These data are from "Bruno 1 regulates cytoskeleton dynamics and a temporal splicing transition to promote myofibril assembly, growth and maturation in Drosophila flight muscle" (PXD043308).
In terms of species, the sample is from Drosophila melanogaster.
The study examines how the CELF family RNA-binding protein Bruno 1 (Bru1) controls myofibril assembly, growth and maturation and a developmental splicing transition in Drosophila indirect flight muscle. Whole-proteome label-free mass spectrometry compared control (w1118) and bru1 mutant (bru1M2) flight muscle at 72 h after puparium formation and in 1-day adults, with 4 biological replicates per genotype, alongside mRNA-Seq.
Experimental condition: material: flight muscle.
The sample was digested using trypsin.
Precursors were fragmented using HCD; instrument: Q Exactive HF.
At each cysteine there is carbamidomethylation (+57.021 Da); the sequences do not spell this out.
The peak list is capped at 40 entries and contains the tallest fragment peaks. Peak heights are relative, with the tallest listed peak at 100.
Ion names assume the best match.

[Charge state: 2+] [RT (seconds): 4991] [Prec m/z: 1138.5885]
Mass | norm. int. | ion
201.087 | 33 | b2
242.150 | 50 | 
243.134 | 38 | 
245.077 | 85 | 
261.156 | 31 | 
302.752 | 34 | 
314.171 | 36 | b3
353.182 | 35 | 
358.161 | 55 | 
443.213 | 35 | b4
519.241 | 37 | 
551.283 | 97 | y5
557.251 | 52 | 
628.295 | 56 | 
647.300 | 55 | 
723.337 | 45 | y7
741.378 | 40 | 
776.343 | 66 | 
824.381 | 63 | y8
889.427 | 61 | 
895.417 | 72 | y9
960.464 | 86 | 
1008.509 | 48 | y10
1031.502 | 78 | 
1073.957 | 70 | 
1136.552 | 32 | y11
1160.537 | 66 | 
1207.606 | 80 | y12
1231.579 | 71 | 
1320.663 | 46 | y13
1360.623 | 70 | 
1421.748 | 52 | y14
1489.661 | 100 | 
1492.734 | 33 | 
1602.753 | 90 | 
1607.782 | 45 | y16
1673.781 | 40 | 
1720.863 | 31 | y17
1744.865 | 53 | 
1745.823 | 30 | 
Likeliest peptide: EALELLDATLAQLATGDGPSYK
Match probability: 99%
Mods: none
Theoretical neutral mass: 2275.1584 Da
Mass error: +1.8 ppm
Share of listed intensity explained: 33%
Bond coverage: 14 of 21
Source protein: Cystatin-like protein (Cys, P23779)
Organism: Drosophila melanogaster
Observed mass: 2275.162 Da
Stretches of unproven order: E1-A2, D7-A8, G16-D17, G18-K22